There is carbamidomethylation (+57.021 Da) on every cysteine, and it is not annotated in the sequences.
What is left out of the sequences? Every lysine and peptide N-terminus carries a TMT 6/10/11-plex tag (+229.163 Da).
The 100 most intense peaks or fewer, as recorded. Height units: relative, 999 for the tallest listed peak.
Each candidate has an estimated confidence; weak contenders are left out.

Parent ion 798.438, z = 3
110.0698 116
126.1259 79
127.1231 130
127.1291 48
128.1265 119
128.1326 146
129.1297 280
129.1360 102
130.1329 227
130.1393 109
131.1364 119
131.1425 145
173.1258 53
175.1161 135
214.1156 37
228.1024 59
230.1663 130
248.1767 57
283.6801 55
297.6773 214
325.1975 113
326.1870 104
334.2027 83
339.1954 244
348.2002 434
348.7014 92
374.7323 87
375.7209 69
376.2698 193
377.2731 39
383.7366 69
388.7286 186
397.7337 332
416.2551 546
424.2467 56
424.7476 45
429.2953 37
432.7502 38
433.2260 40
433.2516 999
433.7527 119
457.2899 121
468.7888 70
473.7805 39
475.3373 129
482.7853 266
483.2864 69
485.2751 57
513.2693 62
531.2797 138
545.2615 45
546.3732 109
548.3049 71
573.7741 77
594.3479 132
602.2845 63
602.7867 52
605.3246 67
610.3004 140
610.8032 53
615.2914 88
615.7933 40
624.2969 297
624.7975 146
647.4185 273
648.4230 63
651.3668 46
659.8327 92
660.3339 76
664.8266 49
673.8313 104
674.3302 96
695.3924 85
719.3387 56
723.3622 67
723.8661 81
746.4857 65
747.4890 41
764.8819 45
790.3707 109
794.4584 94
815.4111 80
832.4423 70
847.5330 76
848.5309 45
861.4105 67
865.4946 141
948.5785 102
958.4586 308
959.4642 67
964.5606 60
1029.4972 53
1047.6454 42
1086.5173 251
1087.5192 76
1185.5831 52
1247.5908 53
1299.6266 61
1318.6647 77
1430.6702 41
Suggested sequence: DRTVMPCGTVVTTVTAVK
Estimated confidence: firm
Formula: C97[13C]8H183N25[15N]2O31S2 | Monoisotopic mass: 2392.3224 Da | Matched intensity: 35% | Cleavages seen: 12 of 17 | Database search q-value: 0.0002 | From protein: C2 domain-containing protein 2 (C2cd2, E9Q3C1) | Location: 402-419 | Protein's organism: Mus musculus
Annotated peaks:
126.13 tag reporter
127.12 tag reporter
127.13 tag reporter
128.13 tag reporter
128.13 tag reporter
129.13 tag reporter
129.14 tag reporter
130.13 tag reporter
130.14 tag reporter
131.14 tag reporter
131.14 tag reporter
230.17 intact tag
376.27 y(1)
377.27 y(1) 13C
475.34 y(2)
545.26 b(7)++
546.37 y(3)
573.77 b(8)++
615.29 b(9)-H2O++
615.79 b(9)-H2O++ 13C
624.30 b(9)++
624.80 b(9)++ 13C
647.42 y(4)
648.42 y(4) 13C
664.83 b(10)-H2O++
673.83 b(10)++
674.33 b(10)++ 13C
723.36 b(11)++
723.87 b(11)++ 13C
746.49 y(5)
747.49 y(5) 13C
764.88 b(12)-H2O++
815.41 b(13)-H2O++
832.44 b(5)
847.53 y(6)
848.53 y(6) 13C
948.58 y(7)
1047.65 y(8)
1247.59 b(9)

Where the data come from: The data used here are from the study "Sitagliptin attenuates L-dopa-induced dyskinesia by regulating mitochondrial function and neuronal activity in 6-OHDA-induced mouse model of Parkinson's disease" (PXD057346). In terms of species, the sample is from Mus musculus. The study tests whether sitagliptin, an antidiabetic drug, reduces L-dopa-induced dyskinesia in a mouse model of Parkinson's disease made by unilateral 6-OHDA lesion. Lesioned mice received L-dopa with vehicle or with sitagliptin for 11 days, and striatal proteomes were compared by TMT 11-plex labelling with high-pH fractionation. Sample details: run type: fraction series; material: striatum; mixed conditions: vehicle + L-dopa and sitagliptin + L-dopa; fraction: fraction 09. Proteins were digested with trypsin. Instrument: Orbitrap Exploris 240, HCD.